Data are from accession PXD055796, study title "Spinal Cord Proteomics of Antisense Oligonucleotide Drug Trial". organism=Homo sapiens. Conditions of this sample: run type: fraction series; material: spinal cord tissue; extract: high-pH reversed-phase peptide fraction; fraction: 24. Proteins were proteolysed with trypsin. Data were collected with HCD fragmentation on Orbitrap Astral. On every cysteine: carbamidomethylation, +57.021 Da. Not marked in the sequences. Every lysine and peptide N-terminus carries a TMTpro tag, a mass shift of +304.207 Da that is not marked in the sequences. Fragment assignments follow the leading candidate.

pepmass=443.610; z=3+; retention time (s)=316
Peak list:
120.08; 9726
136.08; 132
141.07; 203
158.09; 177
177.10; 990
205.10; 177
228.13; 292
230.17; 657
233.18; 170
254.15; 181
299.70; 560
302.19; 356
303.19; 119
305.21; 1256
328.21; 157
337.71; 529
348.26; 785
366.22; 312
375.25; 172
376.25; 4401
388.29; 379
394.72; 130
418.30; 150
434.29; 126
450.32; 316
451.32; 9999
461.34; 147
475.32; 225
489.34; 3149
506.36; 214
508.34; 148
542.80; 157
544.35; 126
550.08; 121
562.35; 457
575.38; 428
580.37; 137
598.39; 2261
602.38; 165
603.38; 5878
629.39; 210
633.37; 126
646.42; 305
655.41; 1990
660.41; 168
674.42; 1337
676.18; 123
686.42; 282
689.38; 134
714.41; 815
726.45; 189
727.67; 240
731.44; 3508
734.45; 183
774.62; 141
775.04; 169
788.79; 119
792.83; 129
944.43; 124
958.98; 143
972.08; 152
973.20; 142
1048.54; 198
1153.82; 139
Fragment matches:
451.32 → y1 +K
508.34 → y2 +G
655.41 → y3 +F
328.21 → y3++
726.45 → y4 +A
418.30 → b1 +L
489.34 → b2 +A
603.38 → b3 +N
674.42 → b4 +A
434.29 → y1-NH3
461.34 → a2
575.38 → a3
646.42 → a4
177.10 → FG-CO internal
205.10 → FG internal
120.08 → imm(F)
305.21 → whole tag
Candidate peptides:
  LANAFGK [toss-up, 60%]
  LAANFGK [long shot, 10%]
  none of these [long shot, 30%]
Neutral mass: 1327.808 Da